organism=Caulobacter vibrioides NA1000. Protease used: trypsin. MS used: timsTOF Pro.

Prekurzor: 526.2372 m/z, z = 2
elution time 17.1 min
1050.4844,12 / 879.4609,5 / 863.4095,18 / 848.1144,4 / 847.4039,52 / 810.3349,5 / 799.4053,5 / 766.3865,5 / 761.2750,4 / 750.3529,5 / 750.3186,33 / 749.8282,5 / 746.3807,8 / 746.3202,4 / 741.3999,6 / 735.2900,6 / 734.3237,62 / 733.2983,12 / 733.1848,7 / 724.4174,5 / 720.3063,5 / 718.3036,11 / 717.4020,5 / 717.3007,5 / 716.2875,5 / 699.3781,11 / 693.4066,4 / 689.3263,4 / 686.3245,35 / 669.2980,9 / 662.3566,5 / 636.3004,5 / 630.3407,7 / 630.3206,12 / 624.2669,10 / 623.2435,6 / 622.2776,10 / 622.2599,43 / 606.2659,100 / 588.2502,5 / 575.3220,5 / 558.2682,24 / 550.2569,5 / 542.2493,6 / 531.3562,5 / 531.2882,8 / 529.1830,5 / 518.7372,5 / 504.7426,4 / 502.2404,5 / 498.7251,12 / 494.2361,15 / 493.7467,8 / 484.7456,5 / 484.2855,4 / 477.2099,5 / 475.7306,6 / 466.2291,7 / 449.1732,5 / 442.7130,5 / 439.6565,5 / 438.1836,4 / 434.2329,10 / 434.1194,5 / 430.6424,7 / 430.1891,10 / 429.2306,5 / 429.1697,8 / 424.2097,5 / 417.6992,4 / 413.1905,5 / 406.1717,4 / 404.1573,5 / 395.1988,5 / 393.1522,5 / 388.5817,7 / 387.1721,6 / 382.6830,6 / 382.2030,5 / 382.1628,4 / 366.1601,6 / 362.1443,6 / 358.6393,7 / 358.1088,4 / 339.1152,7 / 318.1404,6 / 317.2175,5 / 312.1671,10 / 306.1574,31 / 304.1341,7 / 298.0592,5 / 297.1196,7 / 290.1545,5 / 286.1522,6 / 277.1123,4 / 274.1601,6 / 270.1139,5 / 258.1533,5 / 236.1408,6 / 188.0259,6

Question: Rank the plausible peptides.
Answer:
#1 GM[+15.9949]IQGQDMR - 95%

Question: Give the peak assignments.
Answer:
y2	306.1574
y5	606.2659
y6	734.3237
y7	847.4039
y7²⁺	424.2097
b7	746.3202
y3-NH3	404.1573
y5-H2O	588.2502
y6-NH3	717.3007
a3	290.1545
p-CH4SO²⁺	494.2361
int. QGQD	429.1697

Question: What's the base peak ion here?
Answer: mz=606.2659; ion=y5; description=the last 5 residues (GQDMR), charge 1+

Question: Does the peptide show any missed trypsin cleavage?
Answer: It has none.

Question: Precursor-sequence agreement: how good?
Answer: Computed m/z 526.2366, giving +1.1 ppm error.

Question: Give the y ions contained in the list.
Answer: y2, y5, y6 and y7.